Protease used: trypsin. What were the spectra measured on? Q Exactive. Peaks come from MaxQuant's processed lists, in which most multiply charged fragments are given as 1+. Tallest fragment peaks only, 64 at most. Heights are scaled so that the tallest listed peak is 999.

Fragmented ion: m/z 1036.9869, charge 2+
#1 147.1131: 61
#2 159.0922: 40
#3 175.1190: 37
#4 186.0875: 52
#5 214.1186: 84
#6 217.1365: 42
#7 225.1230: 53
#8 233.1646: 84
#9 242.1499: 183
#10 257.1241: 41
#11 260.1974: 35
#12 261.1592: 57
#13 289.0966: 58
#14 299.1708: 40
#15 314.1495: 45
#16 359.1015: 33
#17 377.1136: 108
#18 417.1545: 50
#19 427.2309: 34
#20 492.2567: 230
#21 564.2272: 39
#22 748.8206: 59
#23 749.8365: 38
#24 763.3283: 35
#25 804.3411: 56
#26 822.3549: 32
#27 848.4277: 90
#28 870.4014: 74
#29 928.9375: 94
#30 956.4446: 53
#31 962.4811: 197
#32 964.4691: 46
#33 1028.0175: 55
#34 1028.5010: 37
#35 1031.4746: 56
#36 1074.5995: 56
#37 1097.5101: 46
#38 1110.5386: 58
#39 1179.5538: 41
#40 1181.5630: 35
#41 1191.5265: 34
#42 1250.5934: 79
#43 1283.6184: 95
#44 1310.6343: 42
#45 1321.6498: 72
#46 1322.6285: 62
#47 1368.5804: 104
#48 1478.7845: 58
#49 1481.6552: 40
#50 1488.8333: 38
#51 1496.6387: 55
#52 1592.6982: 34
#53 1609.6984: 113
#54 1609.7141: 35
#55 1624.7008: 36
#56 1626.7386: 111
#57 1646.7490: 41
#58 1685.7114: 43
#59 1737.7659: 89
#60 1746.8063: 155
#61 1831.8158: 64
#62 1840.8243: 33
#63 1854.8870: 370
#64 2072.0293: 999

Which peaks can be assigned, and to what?
225.1230: b2-NH3; 242.1499: b2; 299.1708: b3; 427.2309: b4; 1031.4746: y9; 1179.5538: b10; 1250.5934: b11; 1321.6498: b12; 1481.6552: b13; 1592.6982: b14-NH3; 1609.7141: b14; 1646.7490: y14; 1737.7659: b15; 1831.8158: y16

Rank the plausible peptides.
IQGQNQEMLHAAC[Carbamidomethyl]QQFLG
Probability: 99%

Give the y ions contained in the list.
y9, y14 and y16.

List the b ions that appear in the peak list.
b2, b3, b4, b10, b11, b12, b13, b14 and b15.